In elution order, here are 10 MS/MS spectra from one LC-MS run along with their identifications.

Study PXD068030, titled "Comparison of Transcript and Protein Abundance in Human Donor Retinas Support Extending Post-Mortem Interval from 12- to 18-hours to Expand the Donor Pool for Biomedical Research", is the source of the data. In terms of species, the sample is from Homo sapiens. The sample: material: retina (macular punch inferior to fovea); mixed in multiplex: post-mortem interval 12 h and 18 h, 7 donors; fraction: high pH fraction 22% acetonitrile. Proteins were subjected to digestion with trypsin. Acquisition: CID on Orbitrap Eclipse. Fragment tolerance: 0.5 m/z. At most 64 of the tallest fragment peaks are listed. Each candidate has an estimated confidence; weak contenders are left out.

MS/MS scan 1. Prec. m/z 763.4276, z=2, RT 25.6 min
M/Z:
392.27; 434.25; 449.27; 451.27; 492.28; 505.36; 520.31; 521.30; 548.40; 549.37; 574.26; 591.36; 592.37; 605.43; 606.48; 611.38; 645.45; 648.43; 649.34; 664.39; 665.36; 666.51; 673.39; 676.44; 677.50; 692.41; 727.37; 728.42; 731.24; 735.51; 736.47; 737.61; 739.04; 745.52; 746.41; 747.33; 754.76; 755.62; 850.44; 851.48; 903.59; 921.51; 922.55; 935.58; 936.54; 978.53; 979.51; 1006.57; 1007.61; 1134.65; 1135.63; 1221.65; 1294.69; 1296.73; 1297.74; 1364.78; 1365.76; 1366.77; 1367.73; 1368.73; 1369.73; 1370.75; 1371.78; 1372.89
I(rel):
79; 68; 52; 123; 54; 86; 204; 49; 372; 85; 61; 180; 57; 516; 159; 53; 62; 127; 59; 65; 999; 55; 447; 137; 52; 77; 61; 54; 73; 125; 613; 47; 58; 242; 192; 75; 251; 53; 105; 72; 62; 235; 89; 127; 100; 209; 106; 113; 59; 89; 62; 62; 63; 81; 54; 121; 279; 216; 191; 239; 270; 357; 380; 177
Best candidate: (tmtpro)-QNESSQPK(tmtpro) [high, 90%]
Share of listed intensity explained: 17%
From protein: Proliferation marker protein Ki-67 (MKI67, P46013)
Organism: Homo sapiens
Ion assignments: 451.27: y1, 548.40: y2, 978.53: b6, 434.25: y1-NH3, 648.43: a3, 676.44: y3 or b3, 745.52: y4-H2O or b4-H2O, 850.44: y5 or b5, 754.76: parent-H2O^2, 549.37: y2+i

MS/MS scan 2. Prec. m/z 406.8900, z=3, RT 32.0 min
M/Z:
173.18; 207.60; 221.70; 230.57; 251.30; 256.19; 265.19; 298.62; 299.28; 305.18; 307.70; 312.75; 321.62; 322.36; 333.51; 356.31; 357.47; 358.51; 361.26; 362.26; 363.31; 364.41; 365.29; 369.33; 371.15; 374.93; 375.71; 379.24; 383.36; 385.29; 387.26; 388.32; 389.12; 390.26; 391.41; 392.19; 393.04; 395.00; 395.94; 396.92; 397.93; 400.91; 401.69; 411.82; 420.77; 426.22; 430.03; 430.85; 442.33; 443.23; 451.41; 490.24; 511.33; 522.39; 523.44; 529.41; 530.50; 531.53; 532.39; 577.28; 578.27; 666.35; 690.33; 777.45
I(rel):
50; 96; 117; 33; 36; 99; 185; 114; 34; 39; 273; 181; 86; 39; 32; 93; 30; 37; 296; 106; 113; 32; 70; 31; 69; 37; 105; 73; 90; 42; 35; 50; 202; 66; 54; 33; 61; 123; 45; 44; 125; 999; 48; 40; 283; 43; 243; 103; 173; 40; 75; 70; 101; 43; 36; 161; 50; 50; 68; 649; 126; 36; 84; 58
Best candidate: (tmtpro)-HSISEWR [very high, 98%]
Share of listed intensity explained: 58%
From protein: Membrane-associated phosphatidylinositol transfer protein 2 (PITPNM2, Q9BZ72)
Organism: Homo sapiens
Ion assignments: 361.26: y2, 490.24: y3, 577.28: y4, 690.33: y5, 777.45: y6, 389.12: y6^2, 442.33: b1, 221.70: b1^2, 529.41: b2, 265.19: b2^2, 365.29: b4^2, 430.03: b5^2, 511.33: b2-H2O, 356.31: b4-H2O^2, 420.77: b5-H2O^2, 400.91: parent-H2O^3, 362.26: y2+i, 443.23: b1+i, 530.50: b2+i, 578.27: y4+i

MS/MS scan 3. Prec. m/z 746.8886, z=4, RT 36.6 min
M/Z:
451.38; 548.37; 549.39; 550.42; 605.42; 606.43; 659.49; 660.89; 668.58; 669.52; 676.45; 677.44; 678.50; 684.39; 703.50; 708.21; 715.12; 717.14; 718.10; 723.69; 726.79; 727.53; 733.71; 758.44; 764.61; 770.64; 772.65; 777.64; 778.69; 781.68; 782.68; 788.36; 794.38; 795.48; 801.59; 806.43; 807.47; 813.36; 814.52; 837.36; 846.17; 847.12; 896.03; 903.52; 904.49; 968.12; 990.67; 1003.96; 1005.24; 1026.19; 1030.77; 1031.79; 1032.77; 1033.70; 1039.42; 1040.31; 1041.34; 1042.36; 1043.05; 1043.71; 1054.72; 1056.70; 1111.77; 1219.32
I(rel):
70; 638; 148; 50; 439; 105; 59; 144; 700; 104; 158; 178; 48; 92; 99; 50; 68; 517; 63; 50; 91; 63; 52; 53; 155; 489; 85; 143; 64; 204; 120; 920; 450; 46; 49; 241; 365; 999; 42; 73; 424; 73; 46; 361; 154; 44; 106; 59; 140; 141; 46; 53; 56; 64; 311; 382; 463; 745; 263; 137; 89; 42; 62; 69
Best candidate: (tmtpro)-SHTSEGAHLDITPNSGAAGNSAGPK(tmtpro) [very high, 99%]
Share of listed intensity explained: 43%
From protein: Protein NDRG1 (NDRG1, Q92597)
Organism: Homo sapiens
Ion assignments: 451.38: y1, 548.37: y2, 605.42: y3, 676.45: y4, 1041.34: y19^2, 903.52: b6, 726.79: b11^2, 777.64: b12^2, 990.67: b17^2, 660.89: b17^3, 1026.19: b18^2, 684.39: b18^3, 1054.72: b19^2, 703.50: b19^3, 770.64: b21^3, 794.38: b22^3, 1219.32: b23^2, 813.36: b23^3, 549.39: y2+i, 606.43: y3+i, 904.49: b6+i

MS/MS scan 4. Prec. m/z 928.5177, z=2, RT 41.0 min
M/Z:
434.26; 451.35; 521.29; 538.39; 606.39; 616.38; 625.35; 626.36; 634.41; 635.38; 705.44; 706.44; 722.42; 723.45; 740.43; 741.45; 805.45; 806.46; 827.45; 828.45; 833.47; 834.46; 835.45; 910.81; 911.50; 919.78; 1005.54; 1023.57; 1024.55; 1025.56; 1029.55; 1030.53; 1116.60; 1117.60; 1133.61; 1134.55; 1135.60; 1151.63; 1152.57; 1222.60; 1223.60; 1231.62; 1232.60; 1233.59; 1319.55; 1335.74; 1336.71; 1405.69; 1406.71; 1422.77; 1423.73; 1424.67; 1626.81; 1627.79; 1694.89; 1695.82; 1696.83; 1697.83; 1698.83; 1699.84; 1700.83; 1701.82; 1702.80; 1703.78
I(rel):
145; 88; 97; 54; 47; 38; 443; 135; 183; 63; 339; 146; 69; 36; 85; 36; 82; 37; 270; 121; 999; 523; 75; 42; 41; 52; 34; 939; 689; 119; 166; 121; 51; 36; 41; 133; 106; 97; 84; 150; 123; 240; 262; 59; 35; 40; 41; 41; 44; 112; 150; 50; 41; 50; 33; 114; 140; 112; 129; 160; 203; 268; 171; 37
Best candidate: (tmtpro)-ESLAQPVSDSSK(tmtpro) [very high, 99%]
Share of listed intensity explained: 75%
From protein: Microtubule-associated protein 6 (MAP6, Q96JE9)
Organism: Homo sapiens
Ion assignments: 451.35: y1, 538.39: y2, 625.35: y3, 740.43: y4, 827.45: y5, 1023.57: y7, 1151.63: y8, 1222.60: y9, 1335.74: y10, 1422.77: y11, 434.26: b1, 521.29: b2, 634.41: b3, 705.44: b4, 833.47: b5, 1029.55: b7, 1116.60: b8, 1231.62: b9, 1405.69: b11, 722.42: y4-H2O, 1005.54: y7-H2O, 1133.61: y8-H2O, 1134.55: y8-NH3, 616.38: b3-H2O, 606.39: a3, 805.45: a5, 626.36: y3+i, 635.38: b3+i, 706.44: b4+i, 741.45: y4+i, 828.45: y5+i, 834.46: b5+i, 1024.55: y7+i, 1030.53: b7+i, 1117.60: b8+i, 1135.60: y8-NH3+i, 1152.57: y8+i, 1223.60: y9+i, 1336.71: y10+i, 1406.71: b11+i

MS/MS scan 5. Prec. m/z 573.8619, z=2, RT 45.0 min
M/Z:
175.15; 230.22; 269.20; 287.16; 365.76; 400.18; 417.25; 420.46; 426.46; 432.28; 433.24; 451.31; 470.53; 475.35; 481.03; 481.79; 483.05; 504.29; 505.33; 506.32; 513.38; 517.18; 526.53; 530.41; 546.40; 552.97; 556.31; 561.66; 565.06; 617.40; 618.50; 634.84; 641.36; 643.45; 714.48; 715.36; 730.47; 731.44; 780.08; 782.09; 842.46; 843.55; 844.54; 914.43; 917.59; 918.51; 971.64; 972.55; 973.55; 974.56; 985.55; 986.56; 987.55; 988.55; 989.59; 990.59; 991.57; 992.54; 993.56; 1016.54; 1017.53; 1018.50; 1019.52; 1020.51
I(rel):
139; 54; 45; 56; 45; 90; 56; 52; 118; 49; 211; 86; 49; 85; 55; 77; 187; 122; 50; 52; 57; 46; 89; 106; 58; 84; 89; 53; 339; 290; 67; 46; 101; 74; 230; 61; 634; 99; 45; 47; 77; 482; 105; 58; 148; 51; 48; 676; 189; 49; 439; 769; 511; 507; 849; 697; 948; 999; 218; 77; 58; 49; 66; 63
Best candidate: (tmtpro)-QALLIER [very high, 98%]
Share of listed intensity explained: 33%
From protein: Acidic fibroblast growth factor intracellular-binding protein (FIBP, O43427)
Organism: Homo sapiens
Ion assignments: 175.15: y1, 417.25: y3, 530.41: y4, 643.45: y5, 714.48: y6, 433.24: b1, 504.29: b2, 617.40: b3, 730.47: b4, 843.55: b5, 972.55: b6, 287.16: y2-NH3, 400.18: y3-NH3, 513.38: y4-NH3, 565.06: parent-H2O^2, 505.33: b2+i, 618.50: b3+i, 715.36: y6+i, 731.44: b4+i, 844.54: b5+i, 973.55: b6+i

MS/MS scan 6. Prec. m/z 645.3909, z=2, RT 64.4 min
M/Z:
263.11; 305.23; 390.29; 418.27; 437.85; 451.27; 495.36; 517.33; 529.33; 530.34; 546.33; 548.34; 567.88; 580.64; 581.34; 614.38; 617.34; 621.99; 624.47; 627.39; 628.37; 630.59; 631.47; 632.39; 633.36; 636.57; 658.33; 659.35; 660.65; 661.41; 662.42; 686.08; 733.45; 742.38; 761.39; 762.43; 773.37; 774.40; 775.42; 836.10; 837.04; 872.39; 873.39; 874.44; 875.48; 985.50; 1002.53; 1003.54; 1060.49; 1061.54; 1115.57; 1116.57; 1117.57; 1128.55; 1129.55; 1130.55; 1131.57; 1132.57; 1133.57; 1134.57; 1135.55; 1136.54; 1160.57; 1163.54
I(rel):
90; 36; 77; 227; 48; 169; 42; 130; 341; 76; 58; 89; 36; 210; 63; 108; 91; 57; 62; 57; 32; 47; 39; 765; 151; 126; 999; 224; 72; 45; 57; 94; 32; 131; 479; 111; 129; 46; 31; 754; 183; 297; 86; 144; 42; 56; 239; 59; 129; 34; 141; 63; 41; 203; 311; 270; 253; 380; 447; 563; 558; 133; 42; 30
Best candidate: (tmtpro)-LVDELQLR [very high, 99%]
Share of listed intensity explained: 46%
From protein: Rod outer segment membrane protein 1 (ROM1, Q03395)
Organism: Homo sapiens
Ion assignments: 529.33: y4, 658.33: y5, 773.37: y6, 872.39: y7, 418.27: b1, 517.33: b2, 632.39: b3, 761.39: b4, 874.44: b5, 1002.53: b6, 1115.57: b7, 614.38: b3-H2O, 985.50: b6-NH3, 390.29: a1, 733.45: a4, 636.57: parent-H2O^2, 530.34: y4+i, 633.36: b3+i, 659.35: y5+i, 762.43: b4+i, 774.40: y6+i, 873.39: y7+i, 875.48: b5+i, 1003.54: b6+i, 1116.57: b7+i

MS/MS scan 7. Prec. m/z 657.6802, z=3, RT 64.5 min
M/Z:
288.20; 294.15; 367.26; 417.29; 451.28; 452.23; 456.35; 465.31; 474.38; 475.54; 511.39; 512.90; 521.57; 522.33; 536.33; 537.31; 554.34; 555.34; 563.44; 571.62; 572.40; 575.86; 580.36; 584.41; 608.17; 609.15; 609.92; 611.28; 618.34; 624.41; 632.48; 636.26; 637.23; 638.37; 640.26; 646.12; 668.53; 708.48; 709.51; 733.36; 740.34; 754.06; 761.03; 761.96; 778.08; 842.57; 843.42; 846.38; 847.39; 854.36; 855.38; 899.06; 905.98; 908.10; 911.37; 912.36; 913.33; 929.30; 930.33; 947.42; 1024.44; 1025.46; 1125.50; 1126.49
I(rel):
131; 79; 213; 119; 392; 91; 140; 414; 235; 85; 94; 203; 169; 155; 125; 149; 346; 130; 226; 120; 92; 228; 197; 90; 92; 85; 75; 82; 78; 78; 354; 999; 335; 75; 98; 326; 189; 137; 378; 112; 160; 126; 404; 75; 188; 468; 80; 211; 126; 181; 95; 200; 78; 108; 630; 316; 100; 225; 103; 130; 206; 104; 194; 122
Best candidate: (tmtpro)-SEDPLTLGNWHELR [very high, 99%]
Share of listed intensity explained: 54%
From protein: Pikachurin (EGFLAM, Q63HQ2)
Organism: Homo sapiens
Ion assignments: 288.20: y2, 417.29: y3, 554.34: y4, 740.34: y5, 854.36: y6, 911.37: y7, 456.35: y7^2, 1024.44: y8, 512.90: y8^2, 1125.50: y9, 563.44: y9^2, 668.53: y11^2, 636.26: b3, 733.36: b4, 846.38: b5, 947.42: b6, 709.51: b10^2, 778.08: b11^2, 842.57: b12^2, 899.06: b13^2, 618.34: b3-H2O, 555.34: y4+i, 637.23: b3+i, 847.39: b5+i, 855.38: y6+i, 912.36: y7+i, 1025.46: y8+i, 1126.49: y9+i

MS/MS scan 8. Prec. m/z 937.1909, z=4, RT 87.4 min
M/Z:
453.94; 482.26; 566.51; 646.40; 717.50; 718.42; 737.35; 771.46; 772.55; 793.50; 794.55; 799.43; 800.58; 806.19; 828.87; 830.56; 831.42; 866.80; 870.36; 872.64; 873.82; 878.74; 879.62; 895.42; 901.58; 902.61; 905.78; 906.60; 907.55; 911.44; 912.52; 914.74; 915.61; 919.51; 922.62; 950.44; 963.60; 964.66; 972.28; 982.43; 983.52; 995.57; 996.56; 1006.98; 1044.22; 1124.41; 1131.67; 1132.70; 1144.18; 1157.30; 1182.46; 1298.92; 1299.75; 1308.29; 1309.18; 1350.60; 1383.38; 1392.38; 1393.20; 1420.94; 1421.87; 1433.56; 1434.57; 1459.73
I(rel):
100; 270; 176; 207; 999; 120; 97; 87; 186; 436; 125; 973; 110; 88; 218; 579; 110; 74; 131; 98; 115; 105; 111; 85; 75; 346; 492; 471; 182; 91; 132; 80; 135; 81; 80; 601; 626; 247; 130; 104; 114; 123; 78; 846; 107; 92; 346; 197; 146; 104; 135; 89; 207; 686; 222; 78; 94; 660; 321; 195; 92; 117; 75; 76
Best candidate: (tmtpro)-EVIFLGPAPAC(cam)PEAWGSPEPGPAESSADMDGSGR [high, 90%]
Share of listed intensity explained: 49%
From protein: Synemin (SYNM, O15061)
Organism: Homo sapiens
Ion assignments: 737.35: y7, 895.42: y9, 982.43: y10, 1182.46: y12, 1433.56: y15, 717.50: y15^2, 830.56: y17^2, 873.82: y18^2, 902.61: y19^2, 995.57: y20^2, 1144.18: y23^2, 1308.29: y26^2, 1392.38: y28^2, 1420.94: y29^2, 646.40: b3, 793.50: b4, 963.60: b6, 1131.67: b8, 1299.75: b10, 1459.73: b11, 1044.22: b17^2, 1157.30: b19^2, 794.55: b4+i, 964.66: b6+i, 1132.70: b8+i, 1434.57: y15+i

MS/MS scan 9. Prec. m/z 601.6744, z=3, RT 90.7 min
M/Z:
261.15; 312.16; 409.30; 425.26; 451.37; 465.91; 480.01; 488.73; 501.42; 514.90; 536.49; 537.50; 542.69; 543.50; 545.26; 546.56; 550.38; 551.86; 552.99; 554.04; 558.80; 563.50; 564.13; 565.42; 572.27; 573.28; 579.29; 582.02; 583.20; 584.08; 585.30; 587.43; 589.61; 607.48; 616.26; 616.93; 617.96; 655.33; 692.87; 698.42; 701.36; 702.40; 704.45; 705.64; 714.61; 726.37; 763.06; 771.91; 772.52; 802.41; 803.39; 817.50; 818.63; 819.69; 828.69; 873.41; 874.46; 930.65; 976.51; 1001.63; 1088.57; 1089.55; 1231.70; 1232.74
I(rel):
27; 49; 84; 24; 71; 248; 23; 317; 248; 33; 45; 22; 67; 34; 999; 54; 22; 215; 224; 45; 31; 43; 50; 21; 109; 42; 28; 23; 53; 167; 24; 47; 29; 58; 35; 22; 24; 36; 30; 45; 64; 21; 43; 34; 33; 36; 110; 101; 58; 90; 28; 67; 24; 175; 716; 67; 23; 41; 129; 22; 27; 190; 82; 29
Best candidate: (tmtpro)-QLSALIATEPVDIE [high, 90%]
Share of listed intensity explained: 45%
From protein: Coiled-coil domain-containing protein 91 (CCDC91, Q7Z6B0)
Organism: Homo sapiens
Ion assignments: 261.15: y2, 572.27: y5, 701.36: y6, 802.41: y7, 873.41: y8, 704.45: b4, 817.50: b5, 409.30: b5^2, 930.65: b6, 465.91: b6^2, 1001.63: b7, 501.42: b7^2, 551.86: b8^2, 1231.70: b9, 714.61: b11^2, 771.91: b12^2, 828.69: b13^2, 763.06: b12-H2O^2, 819.69: b13-H2O^2, 573.28: y5+i, 702.40: y6+i, 803.39: y7+i, 818.63: b5+i, 874.46: y8+i, 1232.74: b9+i

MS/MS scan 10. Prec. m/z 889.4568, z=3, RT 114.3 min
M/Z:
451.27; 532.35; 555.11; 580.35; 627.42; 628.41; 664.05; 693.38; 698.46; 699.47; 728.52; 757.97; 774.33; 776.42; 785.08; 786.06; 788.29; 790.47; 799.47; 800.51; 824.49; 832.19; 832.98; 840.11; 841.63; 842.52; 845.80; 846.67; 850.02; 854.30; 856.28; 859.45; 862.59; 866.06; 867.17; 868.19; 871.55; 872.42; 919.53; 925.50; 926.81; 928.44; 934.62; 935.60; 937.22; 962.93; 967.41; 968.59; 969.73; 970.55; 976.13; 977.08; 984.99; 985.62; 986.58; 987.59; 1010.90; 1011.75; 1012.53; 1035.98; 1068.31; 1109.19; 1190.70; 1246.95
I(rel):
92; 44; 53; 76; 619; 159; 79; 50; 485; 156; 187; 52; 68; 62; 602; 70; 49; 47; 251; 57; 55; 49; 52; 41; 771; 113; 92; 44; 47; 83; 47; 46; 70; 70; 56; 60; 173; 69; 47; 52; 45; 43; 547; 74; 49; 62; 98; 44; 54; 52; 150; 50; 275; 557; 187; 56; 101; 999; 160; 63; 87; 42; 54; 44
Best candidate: (tmtpro)-LSEEESSMEELLWTAPELLR [high, 90%]
Share of listed intensity explained: 65%
From protein: Retinal guanylyl cyclase 2 (GUCY2F, P51841)
Organism: Homo sapiens
Ion assignments: 627.42: y5, 698.46: y6, 799.47: y7, 985.62: y8, 728.52: b10^2, 785.08: b11^2, 841.63: b12^2, 934.62: b13^2, 984.99: b14^2, 976.13: b14-H2O^2, 1011.75: b15-H2O^2, 628.41: y5+i, 699.47: y6+i, 800.51: y7+i, 986.58: y8+i